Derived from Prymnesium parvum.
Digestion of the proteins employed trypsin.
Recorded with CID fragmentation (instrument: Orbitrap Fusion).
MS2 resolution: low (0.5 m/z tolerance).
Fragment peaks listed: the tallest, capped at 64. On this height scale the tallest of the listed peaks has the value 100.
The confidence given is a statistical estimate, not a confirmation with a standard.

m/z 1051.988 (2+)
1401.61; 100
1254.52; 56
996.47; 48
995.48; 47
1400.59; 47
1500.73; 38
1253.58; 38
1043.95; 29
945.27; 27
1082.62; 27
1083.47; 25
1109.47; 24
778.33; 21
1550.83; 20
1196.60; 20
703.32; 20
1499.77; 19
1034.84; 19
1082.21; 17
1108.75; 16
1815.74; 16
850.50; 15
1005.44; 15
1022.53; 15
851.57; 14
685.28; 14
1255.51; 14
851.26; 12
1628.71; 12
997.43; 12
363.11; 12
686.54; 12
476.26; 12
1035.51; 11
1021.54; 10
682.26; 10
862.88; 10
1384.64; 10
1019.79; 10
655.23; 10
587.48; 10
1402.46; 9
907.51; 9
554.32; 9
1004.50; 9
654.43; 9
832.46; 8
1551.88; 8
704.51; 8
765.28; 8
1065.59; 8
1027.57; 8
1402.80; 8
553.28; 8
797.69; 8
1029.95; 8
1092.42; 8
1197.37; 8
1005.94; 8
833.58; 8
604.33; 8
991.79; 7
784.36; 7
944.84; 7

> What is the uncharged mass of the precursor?
By the relation M = (m/z − 1.00728) × 2, M is 2101.961 Da.

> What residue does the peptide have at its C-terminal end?
Arginine, symbol R.

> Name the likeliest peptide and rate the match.
SQFLQVFGNSPDETTYNR [99%]

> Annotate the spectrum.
{"y4": 553.28, "y5": 654.43, "y8": 995.48, "y9": 1082.62, "y10": 1196.60, "y11": 1253.58, "y12": 1400.59, "y13": 1499.77, "y16²⁺": 944.84, "b3": 363.11, "b4": 476.26, "b5": 604.33, "b6": 703.32, "b7": 850.50, "b8": 907.51, "b9": 1021.54, "b10": 1108.75, "b14": 1550.83, "y9-NH3": 1065.59, "b5-NH3": 587.48, "b6-H2O": 685.28, "b6-NH3": 686.54, "b7-H2O": 832.46, "b9-NH3": 1004.50, "b6 M+1": 704.51, "b14 M+1": 1551.88}